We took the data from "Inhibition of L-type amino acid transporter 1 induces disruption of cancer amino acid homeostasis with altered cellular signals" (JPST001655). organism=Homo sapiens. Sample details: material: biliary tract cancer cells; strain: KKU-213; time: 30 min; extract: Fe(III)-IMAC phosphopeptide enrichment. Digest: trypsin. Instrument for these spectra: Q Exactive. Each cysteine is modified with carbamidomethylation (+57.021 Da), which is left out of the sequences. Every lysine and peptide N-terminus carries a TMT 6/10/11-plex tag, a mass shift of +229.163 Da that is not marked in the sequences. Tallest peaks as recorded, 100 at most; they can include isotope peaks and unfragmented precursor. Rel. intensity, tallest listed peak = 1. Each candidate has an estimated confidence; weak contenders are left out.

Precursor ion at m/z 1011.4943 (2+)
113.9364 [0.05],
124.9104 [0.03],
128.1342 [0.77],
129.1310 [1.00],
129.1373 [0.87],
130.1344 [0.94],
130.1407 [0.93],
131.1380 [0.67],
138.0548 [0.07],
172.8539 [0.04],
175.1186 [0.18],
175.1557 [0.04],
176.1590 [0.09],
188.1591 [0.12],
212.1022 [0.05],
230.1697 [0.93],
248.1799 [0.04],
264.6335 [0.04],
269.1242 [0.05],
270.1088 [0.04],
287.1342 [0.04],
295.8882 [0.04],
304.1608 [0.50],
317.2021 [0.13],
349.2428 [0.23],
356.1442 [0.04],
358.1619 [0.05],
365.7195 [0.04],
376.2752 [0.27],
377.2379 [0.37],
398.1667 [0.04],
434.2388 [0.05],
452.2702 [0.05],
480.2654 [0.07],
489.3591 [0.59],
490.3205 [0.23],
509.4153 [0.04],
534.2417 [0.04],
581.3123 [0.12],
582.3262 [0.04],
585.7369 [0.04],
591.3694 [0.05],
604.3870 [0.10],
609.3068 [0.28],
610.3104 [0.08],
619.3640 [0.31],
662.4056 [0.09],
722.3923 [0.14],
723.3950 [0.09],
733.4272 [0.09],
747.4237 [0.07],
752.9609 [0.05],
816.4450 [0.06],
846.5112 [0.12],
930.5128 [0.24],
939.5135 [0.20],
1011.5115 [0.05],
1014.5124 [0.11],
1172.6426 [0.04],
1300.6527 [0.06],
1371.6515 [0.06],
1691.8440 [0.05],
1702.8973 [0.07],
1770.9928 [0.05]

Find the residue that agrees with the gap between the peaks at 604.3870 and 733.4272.
For a gap of 129.0402, the match is glutamate (E), with residue mass 129.0426.

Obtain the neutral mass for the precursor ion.
2020.974 Da, which is the difference m/z − 1.00728 multiplied by 2.

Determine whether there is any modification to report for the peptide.
Yes, it bears phosphorylation on S5 and oxidation on M6.

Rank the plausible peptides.
FLEQS(ph)M(ox)DIEDLK (prob. 99%)

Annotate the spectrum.
128.1342 -> reporter, 129.1310 -> reporter, 129.1373 -> reporter, 130.1344 -> reporter, 130.1407 -> reporter, 131.1380 -> reporter, 230.1697 -> whole tag, 349.2428 -> a1, 358.1619 -> int(DIE), 376.2752 -> y1, 377.2379 -> b1, 489.3591 -> y2, 490.3205 -> b2, 591.3694 -> a3, 604.3870 -> y3, 619.3640 -> b3, 733.4272 -> y4, 747.4237 -> b4, 816.4450 -> b5-H3PO4, 846.5112 -> y5

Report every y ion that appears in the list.
y1, y2, y3, y4 and y5.

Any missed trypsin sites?
No missed cleavages.

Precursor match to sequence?
Error in ppm: -4.6 (calculated m/z 1011.4990).